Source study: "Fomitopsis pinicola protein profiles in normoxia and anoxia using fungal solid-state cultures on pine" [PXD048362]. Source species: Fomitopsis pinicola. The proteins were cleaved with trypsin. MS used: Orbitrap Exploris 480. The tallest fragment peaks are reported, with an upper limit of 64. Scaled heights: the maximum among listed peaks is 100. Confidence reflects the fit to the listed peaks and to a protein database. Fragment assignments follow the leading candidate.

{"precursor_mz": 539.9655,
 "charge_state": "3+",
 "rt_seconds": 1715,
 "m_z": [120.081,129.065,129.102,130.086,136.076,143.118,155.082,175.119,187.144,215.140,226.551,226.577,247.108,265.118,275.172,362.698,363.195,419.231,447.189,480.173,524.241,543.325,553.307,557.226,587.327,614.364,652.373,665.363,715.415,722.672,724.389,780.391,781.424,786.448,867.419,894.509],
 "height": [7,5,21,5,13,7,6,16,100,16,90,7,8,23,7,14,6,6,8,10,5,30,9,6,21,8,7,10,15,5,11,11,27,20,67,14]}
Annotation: 175.119: y1 +R | 587.327: y5 | 724.389: y6 +H | 362.698: y6²⁺ | 419.231: y7²⁺ +I | 553.307: b5 | 652.373: b6 +V | 781.424: b7 +E | 894.509: b8 +I
ID: RLPGEVEIHQNGLR [fairly high]
PTMs: none | Molecular formula: C69H116N24O21 | Calculated monoisotopic mass: 1616.8747 Da | Mass error: -0.0 ppm | Explained intensity: 19% | Observed mass: 1616.875 Da | Residues whose order the peaks leave open: R1-E5, Q10-L13
Another precursor seems to contribute: EYATAPLGTR/2 at m/z 539.78, with 543.325: y5 | 614.364: y6 | 715.415: y7 | 786.448: y8